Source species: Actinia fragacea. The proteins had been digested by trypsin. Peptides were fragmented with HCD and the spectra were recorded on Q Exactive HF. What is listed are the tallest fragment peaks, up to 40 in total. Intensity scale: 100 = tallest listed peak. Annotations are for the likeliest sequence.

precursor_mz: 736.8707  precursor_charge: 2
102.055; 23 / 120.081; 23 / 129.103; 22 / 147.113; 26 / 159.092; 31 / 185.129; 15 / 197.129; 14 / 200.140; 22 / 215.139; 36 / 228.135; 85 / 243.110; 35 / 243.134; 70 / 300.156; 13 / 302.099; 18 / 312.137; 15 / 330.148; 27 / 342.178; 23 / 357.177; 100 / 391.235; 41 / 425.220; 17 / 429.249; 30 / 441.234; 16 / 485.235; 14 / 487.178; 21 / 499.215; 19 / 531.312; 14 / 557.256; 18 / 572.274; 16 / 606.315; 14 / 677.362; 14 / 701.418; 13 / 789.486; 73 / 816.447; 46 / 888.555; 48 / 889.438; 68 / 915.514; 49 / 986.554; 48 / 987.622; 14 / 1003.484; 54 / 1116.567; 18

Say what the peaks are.
147.11 -> y(1) | 531.31 -> y(5) | 701.42 -> y(7) | 816.45 -> y(8) | 915.51 -> y(9) | 986.55 -> y(10) | 302.10 -> b(3) | 487.18 -> b(5) | 129.10 -> y(1)-H2O | 102.06 -> immonium E

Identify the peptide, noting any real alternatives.
DGENAAVDAVEAAIK
Estimated confidence: good, 90%